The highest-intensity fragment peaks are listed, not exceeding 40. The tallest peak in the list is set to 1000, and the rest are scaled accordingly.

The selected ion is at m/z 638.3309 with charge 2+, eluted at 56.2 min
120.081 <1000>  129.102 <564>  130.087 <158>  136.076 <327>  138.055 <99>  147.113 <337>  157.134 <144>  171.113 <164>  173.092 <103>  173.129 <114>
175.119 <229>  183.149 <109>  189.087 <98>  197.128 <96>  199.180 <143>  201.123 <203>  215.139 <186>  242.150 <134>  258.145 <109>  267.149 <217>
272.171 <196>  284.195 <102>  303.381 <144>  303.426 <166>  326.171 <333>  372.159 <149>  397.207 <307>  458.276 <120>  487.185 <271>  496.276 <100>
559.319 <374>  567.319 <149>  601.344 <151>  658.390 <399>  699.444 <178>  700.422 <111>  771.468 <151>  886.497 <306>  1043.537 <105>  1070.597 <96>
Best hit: ELM[Oxidation]DLVTSVPR
Conf.: 90%
Mods: oxidation on M3 | Precursor mass error: -5.3 ppm | Share of listed intensity explained: 32% | Cleavages seen: 7 of 10 | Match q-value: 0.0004 | Precursor neutral mass: 1274.647 Da
Ion assignments:
y_1	175.119
a_2	215.139
y_2	272.171
b_3-CH4SO	326.171
b_3-H2O	372.159
y_4	458.276
b_4-H2O	487.185
y_5	559.319
y_6	658.390
y_7	771.468
y_8	886.497

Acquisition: The peptides come from proteins digested with trypsin. Fragmentation technique: HCD.